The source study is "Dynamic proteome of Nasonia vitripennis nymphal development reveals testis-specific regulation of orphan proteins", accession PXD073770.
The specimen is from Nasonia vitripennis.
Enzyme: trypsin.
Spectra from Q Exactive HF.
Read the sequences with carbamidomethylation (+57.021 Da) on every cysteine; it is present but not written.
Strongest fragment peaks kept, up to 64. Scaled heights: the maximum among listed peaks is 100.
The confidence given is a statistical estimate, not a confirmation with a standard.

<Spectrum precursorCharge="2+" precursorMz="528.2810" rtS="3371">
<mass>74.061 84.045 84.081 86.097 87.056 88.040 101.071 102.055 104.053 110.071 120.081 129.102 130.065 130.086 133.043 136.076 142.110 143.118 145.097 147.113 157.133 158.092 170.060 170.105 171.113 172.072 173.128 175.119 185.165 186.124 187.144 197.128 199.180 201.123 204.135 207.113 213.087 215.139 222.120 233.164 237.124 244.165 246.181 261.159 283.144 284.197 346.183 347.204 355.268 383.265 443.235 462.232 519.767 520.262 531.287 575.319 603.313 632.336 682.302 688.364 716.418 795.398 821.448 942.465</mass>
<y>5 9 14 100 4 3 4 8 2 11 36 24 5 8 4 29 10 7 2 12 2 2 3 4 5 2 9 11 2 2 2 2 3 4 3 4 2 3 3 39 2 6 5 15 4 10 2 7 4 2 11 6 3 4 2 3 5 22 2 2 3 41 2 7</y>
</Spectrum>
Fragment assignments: 74.061 = imm(T) | 86.097 = imm(L/I) | 88.040 = imm(D) | 120.081 = imm(F) | 136.076 = imm(Y) | 143.118 = internal GL-CO | 158.092 = y(1)-NH3 | 171.113 = internal GL | 175.119 = y(1) | 233.164 = a(2) | 261.159 = b(2) | 347.204 = y(3) | 462.232 = y(4) | 519.767 = precursor-NH3(2+) | 575.319 = y(5) | 632.336 = y(6) | 795.398 = y(7) | 942.465 = y(8)
Proposed peptide: IFYGLDATR (99%)
Mods: none
Elemental formula: C49H74N12O14
Monoisotopic mass: 1054.5447 Da
Mass error: +2.6 ppm
Precursor neutral mass: 1054.547 Da